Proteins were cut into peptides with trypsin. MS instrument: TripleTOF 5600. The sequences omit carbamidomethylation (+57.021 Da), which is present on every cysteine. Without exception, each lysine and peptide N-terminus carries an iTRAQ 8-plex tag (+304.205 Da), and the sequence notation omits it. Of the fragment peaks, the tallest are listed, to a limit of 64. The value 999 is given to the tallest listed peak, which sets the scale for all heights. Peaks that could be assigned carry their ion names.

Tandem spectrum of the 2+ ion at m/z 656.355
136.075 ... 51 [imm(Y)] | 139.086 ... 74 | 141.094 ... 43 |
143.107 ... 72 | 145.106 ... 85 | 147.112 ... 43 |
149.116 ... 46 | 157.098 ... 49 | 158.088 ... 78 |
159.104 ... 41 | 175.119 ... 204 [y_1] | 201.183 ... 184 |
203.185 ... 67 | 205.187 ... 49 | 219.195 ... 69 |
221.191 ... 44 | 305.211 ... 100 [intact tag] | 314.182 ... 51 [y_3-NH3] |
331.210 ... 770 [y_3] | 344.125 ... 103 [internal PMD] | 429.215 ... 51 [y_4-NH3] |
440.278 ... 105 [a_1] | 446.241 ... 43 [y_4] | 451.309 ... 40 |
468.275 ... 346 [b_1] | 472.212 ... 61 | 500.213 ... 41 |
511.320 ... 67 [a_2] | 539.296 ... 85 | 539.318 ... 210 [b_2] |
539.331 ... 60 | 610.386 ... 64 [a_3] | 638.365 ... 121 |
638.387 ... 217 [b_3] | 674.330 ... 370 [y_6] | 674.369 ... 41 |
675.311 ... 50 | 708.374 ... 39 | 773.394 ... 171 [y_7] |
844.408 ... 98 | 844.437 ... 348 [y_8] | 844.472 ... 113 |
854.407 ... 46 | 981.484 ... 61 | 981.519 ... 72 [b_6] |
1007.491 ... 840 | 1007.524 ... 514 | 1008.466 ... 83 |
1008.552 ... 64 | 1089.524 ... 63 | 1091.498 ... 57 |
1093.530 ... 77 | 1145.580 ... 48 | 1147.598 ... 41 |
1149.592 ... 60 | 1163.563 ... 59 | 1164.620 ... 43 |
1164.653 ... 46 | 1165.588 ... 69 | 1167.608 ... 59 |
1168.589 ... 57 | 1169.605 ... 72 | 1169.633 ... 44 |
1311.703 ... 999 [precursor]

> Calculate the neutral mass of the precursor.
1310.695 Da, calculated as (m/z − 1.00728) × 2.

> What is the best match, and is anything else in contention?
YAVPMDGVR, probability 0.99

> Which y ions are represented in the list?
y1, y3, y4, y6, y7 and y8.

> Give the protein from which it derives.
Ring finger protein 213 (RNF213, A0ABI7Z923), residues 2345 to 2353.

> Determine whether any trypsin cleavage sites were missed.
The peptide contains none.